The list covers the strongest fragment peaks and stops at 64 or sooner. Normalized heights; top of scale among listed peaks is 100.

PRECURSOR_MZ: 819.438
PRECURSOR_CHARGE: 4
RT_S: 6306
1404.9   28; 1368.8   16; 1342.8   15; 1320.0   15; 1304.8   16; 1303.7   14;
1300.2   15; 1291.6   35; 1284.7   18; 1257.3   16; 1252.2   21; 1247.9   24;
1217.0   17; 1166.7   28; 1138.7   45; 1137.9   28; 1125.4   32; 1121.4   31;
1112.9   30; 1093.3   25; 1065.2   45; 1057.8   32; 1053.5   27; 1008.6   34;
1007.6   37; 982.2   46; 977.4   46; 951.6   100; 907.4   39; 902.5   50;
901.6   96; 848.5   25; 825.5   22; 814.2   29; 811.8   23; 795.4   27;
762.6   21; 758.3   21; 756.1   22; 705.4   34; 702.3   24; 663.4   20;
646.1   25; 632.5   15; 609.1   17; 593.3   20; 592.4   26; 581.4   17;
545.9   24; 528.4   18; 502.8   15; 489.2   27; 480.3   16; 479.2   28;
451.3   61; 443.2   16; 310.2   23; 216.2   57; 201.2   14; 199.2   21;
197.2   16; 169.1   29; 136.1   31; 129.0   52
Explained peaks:
  479.2 y_4
  592.4 y_5 +I
  705.4 y_6 +L
  901.6 y_8 +PV
  451.3 y_8++
  758.3 y_14++
  1093.3 y_20++
  663.4 b_5
  848.5 b_7 +GQ
  977.4 b_8 +E
  489.2 b_8++
  545.9 b_9++ +L
  581.4 b_10++ +A
  982.2 b_26+++
  1368.8 y_13-NH3
  129.0 a_1 or y_1-H2O
  702.3 b_6-H2O or b_12++
  1057.8 y_19++ or y_10
  902.5 y_8 M+1
What it could be:
- RFEETGQELAELLDEEKLSGVPVLIFANK - almost certain, 99%
Theoretical neutral mass: 3273.7133 Da | Residues the ladder does not order: R1-T5, G6-Q7, E11-E15, E16-V21, P22-V23, A27-K29

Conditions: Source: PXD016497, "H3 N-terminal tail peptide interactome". This sample is of Xenopus laevis origin. Experimental condition: material: egg extract; extract: biotinylated H3.3 N-terminal tail peptide pull-down, streptavidin beads. Digestion protease: trypsin. Fragment spectra were generated by HCD and measured on Orbitrap Fusion. Fragments were measured at unit resolution, so match them within 0.5 m/z.